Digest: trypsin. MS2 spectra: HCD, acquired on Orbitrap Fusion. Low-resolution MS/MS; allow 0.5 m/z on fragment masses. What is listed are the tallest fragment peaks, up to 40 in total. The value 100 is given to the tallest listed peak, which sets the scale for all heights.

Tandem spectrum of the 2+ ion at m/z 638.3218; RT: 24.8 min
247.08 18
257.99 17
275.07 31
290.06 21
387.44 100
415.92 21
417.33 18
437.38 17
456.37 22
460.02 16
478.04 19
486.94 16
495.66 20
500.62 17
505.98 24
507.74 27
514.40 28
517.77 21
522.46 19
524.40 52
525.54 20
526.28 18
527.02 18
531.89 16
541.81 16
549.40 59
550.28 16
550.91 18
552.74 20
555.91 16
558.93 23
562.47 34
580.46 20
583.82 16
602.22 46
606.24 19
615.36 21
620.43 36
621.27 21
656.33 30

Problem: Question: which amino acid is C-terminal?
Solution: The residue is serine (S).

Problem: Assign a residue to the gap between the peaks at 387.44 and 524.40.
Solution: The gap is 136.96, which matches histidine (H), residue mass 137.06.

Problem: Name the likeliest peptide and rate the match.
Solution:
1) INHHLHHPPSS - highly likely

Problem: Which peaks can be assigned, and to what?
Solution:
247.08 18 unassigned
257.99 17 unassigned
275.07 31 unassigned
290.06 21 y(3)
387.44 100 y(4)
415.92 21 unassigned
417.33 18 unassigned
437.38 17 unassigned
456.37 22 unassigned
460.02 16 unassigned
478.04 19 unassigned
486.94 16 unassigned
495.66 20 unassigned
500.62 17 unassigned
505.98 24 unassigned
507.74 27 unassigned
514.40 28 unassigned
517.77 21 unassigned
522.46 19 unassigned
524.40 52 y(5)
525.54 20 y(5) iso1
526.28 18 unassigned
527.02 18 unassigned
531.89 16 unassigned
541.81 16 unassigned
549.40 59 unassigned
550.28 16 unassigned
550.91 18 unassigned
552.74 20 unassigned
555.91 16 unassigned
558.93 23 unassigned
562.47 34 unassigned
580.46 20 unassigned
583.82 16 unassigned
602.22 46 unassigned
606.24 19 unassigned
615.36 21 b(5)
620.43 36 unassigned
621.27 21 unassigned
656.33 30 unassigned

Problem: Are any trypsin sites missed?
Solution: Missed sites: 0.